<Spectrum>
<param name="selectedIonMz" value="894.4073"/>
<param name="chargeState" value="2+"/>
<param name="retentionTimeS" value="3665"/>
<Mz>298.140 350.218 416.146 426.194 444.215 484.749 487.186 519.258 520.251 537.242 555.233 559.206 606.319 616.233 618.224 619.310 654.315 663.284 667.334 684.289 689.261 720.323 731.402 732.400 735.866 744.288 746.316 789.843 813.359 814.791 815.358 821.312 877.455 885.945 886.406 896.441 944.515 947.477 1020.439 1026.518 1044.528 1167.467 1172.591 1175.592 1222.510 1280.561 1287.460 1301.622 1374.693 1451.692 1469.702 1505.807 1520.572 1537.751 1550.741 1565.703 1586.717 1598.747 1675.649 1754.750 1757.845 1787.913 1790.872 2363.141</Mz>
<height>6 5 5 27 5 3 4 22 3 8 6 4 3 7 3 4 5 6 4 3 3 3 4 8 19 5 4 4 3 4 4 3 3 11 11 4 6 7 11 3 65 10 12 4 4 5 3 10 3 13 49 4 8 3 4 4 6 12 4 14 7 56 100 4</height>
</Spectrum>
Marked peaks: 1044.528 y10 | 1469.702 y14 | 426.194 internal PAEQ | 519.258 y5 | 1451.692 y14-H2O | 1172.591 y11 | 1598.747 y15 | 1301.622 y12 | 947.477 y9 | 616.233 b5 | 298.140 internal EPA | 744.288 b6 | 416.146 b3 | 487.186 b4 | 731.402 y7 | 1026.518 y10-H2O
Proposed sequence: [Acetyl]-M[Oxidation]EPAEQPSELVSAEGR
Probability: 99%
Modified residues: acetylation on the N-terminus and oxidation on M1 | Formula: C73H118N20O30S | Precursor error: -2.4 ppm | Cleavages seen: 9 of 15 | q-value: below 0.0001 | Residues whose order the peaks leave open: S8-E9, L10-V11, S12-R16

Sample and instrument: Organism(s): Homo sapiens. The sample: material: esophageal biopsy. Enzyme used for proteolysis: trypsin. Mass spectrometer used: timsTOF Pro 2.